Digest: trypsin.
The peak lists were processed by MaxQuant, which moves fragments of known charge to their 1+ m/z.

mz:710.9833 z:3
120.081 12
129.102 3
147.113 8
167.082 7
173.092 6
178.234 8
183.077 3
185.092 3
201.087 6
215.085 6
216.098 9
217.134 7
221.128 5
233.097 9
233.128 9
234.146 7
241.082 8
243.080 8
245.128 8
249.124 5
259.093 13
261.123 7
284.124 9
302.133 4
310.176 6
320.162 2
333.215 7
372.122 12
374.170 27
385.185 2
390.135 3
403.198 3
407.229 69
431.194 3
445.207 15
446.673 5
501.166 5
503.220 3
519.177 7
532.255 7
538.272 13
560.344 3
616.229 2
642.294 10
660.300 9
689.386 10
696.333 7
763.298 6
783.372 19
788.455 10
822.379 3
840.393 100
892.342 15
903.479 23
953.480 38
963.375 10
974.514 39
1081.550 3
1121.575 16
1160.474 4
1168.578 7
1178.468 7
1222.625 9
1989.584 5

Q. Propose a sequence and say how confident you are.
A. EMEEPFEASQIGSSAMPYK - 98%

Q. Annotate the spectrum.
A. 147.113 [y1] | 310.176 [y2] | 407.229 [y3] | 538.272 [y4] | 696.333 [y6] | 783.372 [y7] | 840.393 [y8] | 953.480 [y9] | 1081.550 [y10] | 1168.578 [y11] | 390.135 [b3] | 519.177 [b4] | 616.229 [b5] | 763.298 [b6] | 892.342 [b7] | 963.375 [b8] | 1178.468 [b10] | 129.102 [y1-H2O] | 261.123 [y4-NH3^2+] | 822.379 [y8-H2O] | 243.080 [b2-H2O] | 372.122 [b3-H2O] | 501.166 [b4-H2O] | 1160.474 [b10-H2O] | 233.097 [a2] | 173.092 [internal EA-CO] | 183.077 [internal EA-H2O] | 201.087 [internal EA] | 216.098 [internal SQ] | 217.134 [internal PF-CO] | 241.082 [internal EE-H2O] | 245.128 [internal PF] | 259.093 [internal EE] | 374.170 [internal EPF] | 445.207 [internal PFEA] | 660.300 [internal PFEASQ] | 120.081 [Imm-F]

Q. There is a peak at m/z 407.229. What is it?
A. Peak m/z 407.229 -> y3: the last 3 residues (PYK), charge 1+.